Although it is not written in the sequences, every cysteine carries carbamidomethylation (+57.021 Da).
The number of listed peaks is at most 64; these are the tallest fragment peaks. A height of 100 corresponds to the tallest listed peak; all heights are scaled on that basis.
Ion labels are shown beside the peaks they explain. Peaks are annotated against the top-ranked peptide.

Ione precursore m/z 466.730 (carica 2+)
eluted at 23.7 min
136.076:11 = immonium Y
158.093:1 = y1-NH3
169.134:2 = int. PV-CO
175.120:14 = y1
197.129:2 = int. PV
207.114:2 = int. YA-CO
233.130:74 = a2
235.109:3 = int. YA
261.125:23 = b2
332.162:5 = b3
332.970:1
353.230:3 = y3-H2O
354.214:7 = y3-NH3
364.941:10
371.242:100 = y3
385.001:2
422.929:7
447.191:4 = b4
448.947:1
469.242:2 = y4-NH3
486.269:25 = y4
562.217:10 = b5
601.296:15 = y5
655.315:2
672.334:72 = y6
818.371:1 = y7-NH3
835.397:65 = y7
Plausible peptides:
* PYADDPVR [99%]
Formula: C41H61N11O14
Calculated monoisotopic mass: 931.4399 Da
Backbone bonds with an ion: 6 of 7
Protein match: Sulfite oxidase, mitochondrial (SUOX, P51687)
Precursor neutral mass: 931.445 Da
Order not shown by the fragments: P6-V7

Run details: Biological source: Homo sapiens. Ions fragmented via HCD.